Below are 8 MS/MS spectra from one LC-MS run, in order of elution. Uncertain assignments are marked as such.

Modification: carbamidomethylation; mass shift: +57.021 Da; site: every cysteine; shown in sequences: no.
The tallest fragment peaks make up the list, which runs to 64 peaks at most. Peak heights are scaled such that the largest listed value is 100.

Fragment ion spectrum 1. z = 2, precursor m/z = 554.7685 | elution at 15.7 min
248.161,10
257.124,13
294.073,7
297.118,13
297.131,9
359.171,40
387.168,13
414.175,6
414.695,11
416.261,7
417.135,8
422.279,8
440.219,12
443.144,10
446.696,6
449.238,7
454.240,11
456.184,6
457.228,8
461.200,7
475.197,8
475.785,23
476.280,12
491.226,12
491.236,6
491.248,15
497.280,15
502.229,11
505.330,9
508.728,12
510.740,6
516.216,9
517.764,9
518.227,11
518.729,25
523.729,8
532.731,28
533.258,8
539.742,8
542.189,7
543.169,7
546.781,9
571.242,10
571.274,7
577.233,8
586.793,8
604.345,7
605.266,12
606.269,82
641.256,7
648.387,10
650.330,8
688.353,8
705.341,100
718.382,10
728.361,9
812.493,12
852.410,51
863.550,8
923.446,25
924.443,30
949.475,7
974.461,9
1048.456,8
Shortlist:
- ANAFVDNETK, 99%
Fragment matches: [(248.161, "y2"), (257.124, "b3"), (387.168, "b4-NH3"), (491.248, "y4"), (510.740, "y9-NH3^2"), (606.269, "y5"), (705.341, "y6"), (852.410, "y7"), (923.446, "y8")]

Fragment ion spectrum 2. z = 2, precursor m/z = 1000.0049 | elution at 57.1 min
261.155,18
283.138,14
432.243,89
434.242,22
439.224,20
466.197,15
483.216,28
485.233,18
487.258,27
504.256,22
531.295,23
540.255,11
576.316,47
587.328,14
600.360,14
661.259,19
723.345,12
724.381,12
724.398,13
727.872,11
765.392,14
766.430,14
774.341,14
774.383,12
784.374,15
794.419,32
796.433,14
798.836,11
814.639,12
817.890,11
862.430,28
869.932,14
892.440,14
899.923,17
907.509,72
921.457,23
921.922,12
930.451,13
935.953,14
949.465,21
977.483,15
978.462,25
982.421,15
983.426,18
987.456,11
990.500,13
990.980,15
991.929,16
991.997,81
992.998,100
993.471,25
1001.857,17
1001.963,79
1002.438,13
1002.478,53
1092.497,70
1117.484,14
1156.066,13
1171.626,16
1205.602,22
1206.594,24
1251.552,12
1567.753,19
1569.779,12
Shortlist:
- KFSNVFAIGDCTNLPTSK, 90%
Fragment matches: [(432.243, "y4"), (576.316, "b5"), (784.374, "b14^2"), (794.419, "b7"), (862.430, "y16^2"), (907.509, "b8"), (935.953, "y17^2"), (990.980, "prec-H2O^2"), (1092.497, "y10"), (1205.602, "y11"), (1567.753, "b14")]

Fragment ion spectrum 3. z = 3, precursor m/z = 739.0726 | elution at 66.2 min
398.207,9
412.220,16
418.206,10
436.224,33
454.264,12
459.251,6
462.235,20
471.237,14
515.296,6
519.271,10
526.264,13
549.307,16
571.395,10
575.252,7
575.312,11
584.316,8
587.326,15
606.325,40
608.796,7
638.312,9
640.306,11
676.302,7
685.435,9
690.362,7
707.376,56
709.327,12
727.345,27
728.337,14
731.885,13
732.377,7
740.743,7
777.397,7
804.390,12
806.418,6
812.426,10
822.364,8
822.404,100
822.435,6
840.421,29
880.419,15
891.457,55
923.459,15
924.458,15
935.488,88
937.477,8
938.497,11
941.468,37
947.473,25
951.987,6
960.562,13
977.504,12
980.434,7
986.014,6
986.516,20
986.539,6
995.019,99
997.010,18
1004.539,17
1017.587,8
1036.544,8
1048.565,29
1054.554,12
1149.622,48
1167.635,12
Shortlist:
- IIPDKANNSLTIIDTGIGMTK, 90%
Fragment matches: [(412.220, "int PDKA"), (436.224, "y4"), (454.264, "int IPDK"), (526.264, "int PDKAN"), (549.307, "y5"), (575.312, "y11^2"), (584.316, "b11^2"), (606.325, "y6"), (640.306, "int PDKANN"), (707.376, "y7"), (804.390, "y8-H2O"), (822.404, "y8"), (935.488, "y9"), (986.014, "y19-H2O^2"), (986.516, "y19-NH3^2"), (995.019, "y19^2"), (1048.565, "y10"), (1149.622, "y11"), (1167.635, "b11")]
Looks chimeric with: VCTILPGVFDQTK (2+), giving b5 587.326, y5 638.312, y8 891.457, y9 1004.539

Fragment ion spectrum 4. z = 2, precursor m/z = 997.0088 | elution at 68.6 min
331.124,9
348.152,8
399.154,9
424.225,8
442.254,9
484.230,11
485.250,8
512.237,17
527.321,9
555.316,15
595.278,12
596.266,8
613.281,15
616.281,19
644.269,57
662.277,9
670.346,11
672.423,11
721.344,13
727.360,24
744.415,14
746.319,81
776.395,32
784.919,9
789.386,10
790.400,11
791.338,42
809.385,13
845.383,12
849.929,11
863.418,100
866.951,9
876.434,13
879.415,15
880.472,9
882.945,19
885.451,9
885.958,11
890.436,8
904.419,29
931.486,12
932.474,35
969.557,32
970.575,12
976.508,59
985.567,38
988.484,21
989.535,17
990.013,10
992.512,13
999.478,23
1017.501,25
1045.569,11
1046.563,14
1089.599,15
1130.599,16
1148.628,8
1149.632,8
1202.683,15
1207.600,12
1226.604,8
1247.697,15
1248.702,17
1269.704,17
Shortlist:
- LDDYHFLLISPTSQSTR, 90%
Fragment matches: [(644.269, "b5"), (776.395, "y7"), (791.338, "b6"), (863.418, "y8"), (882.945, "y15^2"), (904.419, "b7"), (976.508, "y9"), (988.484, "prec-NH3^2"), (999.478, "b8-H2O"), (1017.501, "b8"), (1089.599, "y10"), (1130.599, "b9"), (1202.683, "y11")]

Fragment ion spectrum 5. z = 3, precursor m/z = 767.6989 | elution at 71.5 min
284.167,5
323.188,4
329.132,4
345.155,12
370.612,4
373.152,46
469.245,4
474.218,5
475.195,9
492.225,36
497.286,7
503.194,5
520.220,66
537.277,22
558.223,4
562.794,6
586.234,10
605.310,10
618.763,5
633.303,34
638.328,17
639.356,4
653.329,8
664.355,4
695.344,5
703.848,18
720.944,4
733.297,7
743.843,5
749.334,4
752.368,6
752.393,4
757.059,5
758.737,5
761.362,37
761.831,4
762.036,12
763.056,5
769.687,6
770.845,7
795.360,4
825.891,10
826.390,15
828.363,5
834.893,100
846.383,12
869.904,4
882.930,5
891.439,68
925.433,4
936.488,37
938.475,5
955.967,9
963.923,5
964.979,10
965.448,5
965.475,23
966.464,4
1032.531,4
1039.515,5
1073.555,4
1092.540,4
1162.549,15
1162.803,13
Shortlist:
- [Gln->pyro-Glu]-QNFFLFDMTTHPLNDNVHK, 99%
Fragment matches: [(345.155, "a3"), (373.152, "b3"), (492.225, "a4"), (497.286, "y4"), (503.194, "b4-NH3"), (520.220, "b4"), (537.277, "y9^2"), (605.310, "a5"), (633.303, "b5"), (638.328, "y11^2"), (653.329, "int PLNDNV"), (695.344, "y12-NH3^2"), (703.848, "y12^2"), (752.368, "y13-H2O^2"), (761.362, "y13^2"), (825.891, "y14-H2O^2"), (826.390, "y14-NH3^2"), (834.893, "y14^2"), (882.930, "y15-NH3^2"), (891.439, "y15^2"), (936.488, "y8"), (955.967, "y16-H2O^2"), (964.979, "y16^2"), (965.475, "y16^2 isotope"), (1073.555, "y9")]

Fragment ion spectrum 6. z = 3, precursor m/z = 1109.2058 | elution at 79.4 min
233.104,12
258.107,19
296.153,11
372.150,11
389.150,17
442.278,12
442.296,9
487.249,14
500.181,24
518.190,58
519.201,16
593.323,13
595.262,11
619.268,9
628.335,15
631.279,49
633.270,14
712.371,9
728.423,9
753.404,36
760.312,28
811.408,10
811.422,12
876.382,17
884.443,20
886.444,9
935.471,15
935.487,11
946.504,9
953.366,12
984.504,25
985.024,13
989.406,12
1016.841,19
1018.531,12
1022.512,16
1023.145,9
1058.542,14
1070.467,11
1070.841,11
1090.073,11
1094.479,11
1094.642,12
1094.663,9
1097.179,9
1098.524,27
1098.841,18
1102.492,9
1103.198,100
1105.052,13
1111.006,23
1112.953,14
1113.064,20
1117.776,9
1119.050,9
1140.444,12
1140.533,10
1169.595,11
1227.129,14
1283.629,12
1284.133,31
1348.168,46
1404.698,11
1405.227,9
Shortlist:
- EMQEIENNLQEVTFDHLHATAFQGTPLGR, 90%
Fragment matches: [(258.107, "int QE"), (389.150, "b3"), (442.278, "y4"), (500.181, "b4-H2O"), (518.190, "b4"), (628.335, "y12^2"), (631.279, "b5"), (753.404, "y14^2"), (760.312, "b6"), (884.443, "y16^2"), (946.504, "y9"), (984.504, "y18^2"), (1103.198, "prec-H2O^3"), (1113.064, "y20^2"), (1169.595, "y21^2"), (1283.629, "y23^2"), (1284.133, "y23^2 isotope"), (1348.168, "y24^2"), (1404.698, "y25^2")]

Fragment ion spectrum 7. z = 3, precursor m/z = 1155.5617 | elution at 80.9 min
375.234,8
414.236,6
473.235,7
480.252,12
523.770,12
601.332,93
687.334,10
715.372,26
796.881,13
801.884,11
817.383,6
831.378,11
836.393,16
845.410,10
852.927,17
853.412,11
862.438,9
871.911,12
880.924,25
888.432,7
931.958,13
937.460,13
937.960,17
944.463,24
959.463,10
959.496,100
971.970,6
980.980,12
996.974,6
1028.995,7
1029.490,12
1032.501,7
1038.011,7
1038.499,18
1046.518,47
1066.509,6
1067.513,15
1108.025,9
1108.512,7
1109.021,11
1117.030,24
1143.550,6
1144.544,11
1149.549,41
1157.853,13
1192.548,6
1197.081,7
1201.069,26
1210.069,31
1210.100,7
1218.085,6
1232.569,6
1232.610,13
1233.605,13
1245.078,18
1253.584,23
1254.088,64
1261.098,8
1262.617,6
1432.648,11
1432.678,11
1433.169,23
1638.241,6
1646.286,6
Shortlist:
- KVDADGSGSITSNELQSALSNGTWSPFNPETVR, 99%
Fragment matches: [(375.234, "y3"), (414.236, "b4"), (480.252, "y8^2"), (523.770, "y9^2"), (601.332, "y5"), (687.334, "y12-NH3^2"), (715.372, "y6"), (801.884, "b16^2"), (817.383, "b9"), (836.393, "b17-H2O^2"), (845.410, "b17^2"), (852.927, "y15^2"), (862.438, "y7"), (871.911, "b18-H2O^2"), (880.924, "b18^2"), (888.432, "y16^2"), (931.958, "y17^2"), (937.460, "b19^2"), (937.960, "b19^2 isotope"), (959.496, "y8"), (971.970, "b20-H2O^2"), (980.980, "b20^2"), (1028.995, "b21-H2O^2"), (1029.490, "y9-NH3"), (1038.011, "b21^2"), (1046.518, "y9"), (1066.509, "b22^2"), (1108.025, "b23-H2O^2"), (1108.512, "b23-NH3^2"), (1109.021, "b23-NH3^2 isotope"), (1117.030, "b23^2"), (1149.549, "prec-H2O^3"), (1201.069, "b24-H2O^2"), (1210.069, "b24^2"), (1232.569, "b13"), (1232.610, "y10"), (1233.605, "y10 isotope"), (1245.078, "b25-NH3^2"), (1253.584, "b25^2"), (1254.088, "b25^2 isotope"), (1432.678, "b28^2"), (1433.169, "b28^2 isotope")]

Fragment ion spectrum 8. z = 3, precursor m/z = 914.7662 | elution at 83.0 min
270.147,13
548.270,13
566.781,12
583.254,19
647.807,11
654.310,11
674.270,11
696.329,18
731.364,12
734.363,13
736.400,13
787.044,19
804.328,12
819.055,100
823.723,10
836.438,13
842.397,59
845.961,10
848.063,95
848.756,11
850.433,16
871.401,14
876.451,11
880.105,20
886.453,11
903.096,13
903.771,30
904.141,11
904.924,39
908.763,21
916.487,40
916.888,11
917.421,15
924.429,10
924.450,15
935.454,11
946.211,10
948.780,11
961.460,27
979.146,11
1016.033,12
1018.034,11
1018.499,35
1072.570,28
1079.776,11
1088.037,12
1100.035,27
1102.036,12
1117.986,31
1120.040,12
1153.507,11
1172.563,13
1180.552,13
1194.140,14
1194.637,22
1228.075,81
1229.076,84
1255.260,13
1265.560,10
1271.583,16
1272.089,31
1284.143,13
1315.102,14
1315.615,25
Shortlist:
- LSSPCYILGDIHGNYQDLLCFEK, 45%
- LSSPCYILGDIHGNYQDLICFEK, 45%
Fragment matches, taking the likeliest candidate: [(270.147, "b3-H2O"), (583.254, "y4"), (696.329, "y5"), (819.055, "y20^3"), (848.063, "y21^3"), (904.924, "y15^2"), (908.763, "prec-H2O^3"), (924.450, "y7"), (961.460, "y16^2"), (1228.075, "y20^2"), (1271.583, "y21^2"), (1272.089, "y21^2 isotope"), (1315.102, "y22^2"), (1315.615, "y22^2 isotope")]

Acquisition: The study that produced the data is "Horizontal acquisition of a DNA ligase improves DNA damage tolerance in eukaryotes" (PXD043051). The sample comes from Adineta vaga. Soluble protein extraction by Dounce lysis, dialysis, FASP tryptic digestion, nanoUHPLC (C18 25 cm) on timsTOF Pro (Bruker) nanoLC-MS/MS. Experimental condition: material: whole animal soluble protein extract. The protein sample was treated with trypsin for digestion. Spectrometer: timsTOF Pro.